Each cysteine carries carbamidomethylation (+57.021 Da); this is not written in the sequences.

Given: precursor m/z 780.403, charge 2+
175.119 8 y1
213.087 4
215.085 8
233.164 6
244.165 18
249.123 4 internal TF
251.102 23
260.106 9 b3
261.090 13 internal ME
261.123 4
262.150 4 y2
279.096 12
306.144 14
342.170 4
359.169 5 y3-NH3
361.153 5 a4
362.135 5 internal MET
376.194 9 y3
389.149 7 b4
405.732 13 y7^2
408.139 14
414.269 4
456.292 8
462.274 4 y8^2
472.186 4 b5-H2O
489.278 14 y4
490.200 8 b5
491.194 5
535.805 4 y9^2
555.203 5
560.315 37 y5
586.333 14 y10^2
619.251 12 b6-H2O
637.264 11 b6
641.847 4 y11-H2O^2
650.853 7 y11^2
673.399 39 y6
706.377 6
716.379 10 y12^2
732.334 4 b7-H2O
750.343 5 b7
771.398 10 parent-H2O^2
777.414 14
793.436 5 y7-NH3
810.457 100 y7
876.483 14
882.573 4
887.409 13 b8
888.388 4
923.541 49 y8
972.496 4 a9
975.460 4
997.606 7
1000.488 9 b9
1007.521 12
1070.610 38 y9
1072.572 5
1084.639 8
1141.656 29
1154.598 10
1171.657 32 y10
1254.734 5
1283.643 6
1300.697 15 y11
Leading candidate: GAMETFIHLALNSR 0.99
Modified residues: none
Theoretical neutral mass: 1558.7926 Da
Share of listed intensity explained: 68%
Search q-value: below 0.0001
Source protein: RNA-free ribonuclease P (aq_880, O67035)
Order not shown by the fragments: G1-A2
Looks chimeric with: DYEFMVAYEGLPK (2+), giving 244.165 y2; 279.096 b2; 408.139 b3; 414.269 y4; 706.377 y6; 777.414 y7; 876.483 y8; 1007.521 y9; 1154.598 y10

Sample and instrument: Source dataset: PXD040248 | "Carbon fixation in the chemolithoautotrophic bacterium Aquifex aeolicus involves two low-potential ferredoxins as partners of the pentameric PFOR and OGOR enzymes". Organism: Aquifex aeolicus. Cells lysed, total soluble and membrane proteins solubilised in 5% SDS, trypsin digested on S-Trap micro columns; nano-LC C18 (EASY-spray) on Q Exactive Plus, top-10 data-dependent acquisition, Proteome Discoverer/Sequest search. The sample: strain: VF5; material: cells; medium: SME mineral medium with thiosulfate under H2/CO2; time: late exponential phase; extract: total protein extract (5% SDS), S-Trap digestion. Proteolytic enzyme: trypsin. MS/MS fragmentation: HCD.